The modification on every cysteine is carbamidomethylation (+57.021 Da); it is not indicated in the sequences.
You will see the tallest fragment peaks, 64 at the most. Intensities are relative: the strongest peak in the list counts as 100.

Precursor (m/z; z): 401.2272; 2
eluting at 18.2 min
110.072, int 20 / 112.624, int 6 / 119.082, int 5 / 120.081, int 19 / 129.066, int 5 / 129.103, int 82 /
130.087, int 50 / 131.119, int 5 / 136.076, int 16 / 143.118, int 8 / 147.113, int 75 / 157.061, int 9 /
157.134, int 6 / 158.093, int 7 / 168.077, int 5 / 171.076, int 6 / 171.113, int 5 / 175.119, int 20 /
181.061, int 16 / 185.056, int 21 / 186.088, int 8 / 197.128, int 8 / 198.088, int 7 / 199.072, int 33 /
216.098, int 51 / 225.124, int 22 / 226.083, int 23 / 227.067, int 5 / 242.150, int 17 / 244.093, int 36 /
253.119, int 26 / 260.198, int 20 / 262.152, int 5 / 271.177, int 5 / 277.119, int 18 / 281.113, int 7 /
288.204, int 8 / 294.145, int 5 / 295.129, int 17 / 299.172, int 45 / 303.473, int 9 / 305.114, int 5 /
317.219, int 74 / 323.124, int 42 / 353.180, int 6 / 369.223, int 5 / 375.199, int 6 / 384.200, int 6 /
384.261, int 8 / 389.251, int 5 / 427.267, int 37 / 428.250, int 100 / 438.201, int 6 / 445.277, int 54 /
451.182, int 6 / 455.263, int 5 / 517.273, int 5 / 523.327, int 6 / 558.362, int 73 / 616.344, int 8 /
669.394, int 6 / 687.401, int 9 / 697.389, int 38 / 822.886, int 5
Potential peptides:
1) NELQGLK 0.99
Modifications: none
Error: +0.8 ppm
Bonds covered: 6 of 6
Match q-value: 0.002
Source protein: Lactotransferrin (LTF, P02788)
Residues: 126-132
Peptide ends: one end was not made by the enzyme
Peak annotations:
ion	m/z
y1-H2O+	129.103
y1-NH3+	130.087
int. GL-CO	143.118
y1+	147.113
int. QG-CO	158.093
int. GL	171.113
int. QG	186.088
a2+	216.098
b2-H2O+	226.083
b2-NH3+	227.067
int. LQ	242.150
b2+	244.093
y2+	260.198
int. LQG	299.172
y3+	317.219
y4-H2O+	427.267
y4-NH3+	428.250
y4+	445.277
y5+	558.362
y6-H2O+	669.394
y6+	687.401

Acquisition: Sampled organism(s): Homo sapiens. The sample: material: sputum. The digestion used trypsin. The instrument was Q Exactive HF.